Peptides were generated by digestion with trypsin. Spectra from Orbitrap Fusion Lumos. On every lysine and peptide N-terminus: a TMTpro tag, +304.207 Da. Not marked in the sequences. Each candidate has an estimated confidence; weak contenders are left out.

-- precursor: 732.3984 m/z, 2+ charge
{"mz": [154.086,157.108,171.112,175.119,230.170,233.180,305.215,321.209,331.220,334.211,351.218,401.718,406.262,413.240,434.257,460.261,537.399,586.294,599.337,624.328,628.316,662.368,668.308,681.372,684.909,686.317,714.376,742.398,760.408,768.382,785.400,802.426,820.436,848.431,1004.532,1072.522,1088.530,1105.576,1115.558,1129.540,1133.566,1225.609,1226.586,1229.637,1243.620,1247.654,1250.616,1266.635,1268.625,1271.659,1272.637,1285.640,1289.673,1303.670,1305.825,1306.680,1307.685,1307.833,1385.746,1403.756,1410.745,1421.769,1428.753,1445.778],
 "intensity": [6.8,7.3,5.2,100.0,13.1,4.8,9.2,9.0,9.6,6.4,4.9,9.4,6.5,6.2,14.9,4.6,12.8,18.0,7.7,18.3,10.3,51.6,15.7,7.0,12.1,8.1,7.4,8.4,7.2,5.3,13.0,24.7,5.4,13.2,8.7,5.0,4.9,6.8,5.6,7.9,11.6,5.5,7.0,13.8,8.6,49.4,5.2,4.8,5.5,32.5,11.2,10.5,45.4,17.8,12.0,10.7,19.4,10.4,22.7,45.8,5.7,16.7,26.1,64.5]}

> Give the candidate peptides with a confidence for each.
ELDGERERR
Certainty: confident

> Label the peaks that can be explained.
175.119 → y1
662.368 → b3
1289.673 → b8
1271.659 → b8-H2O
802.426 → y6
434.257 → b1
848.431 → b5
785.400 → y6-NH3
1133.566 → b7
331.220 → y2
401.718 → y6++
305.215 → tag ion
1004.532 → b6
599.337 → y4-NH3
157.108 → y1-H2O
1105.576 → a7
406.262 → a1
1115.558 → b7-H2O
820.436 → a5
460.261 → y3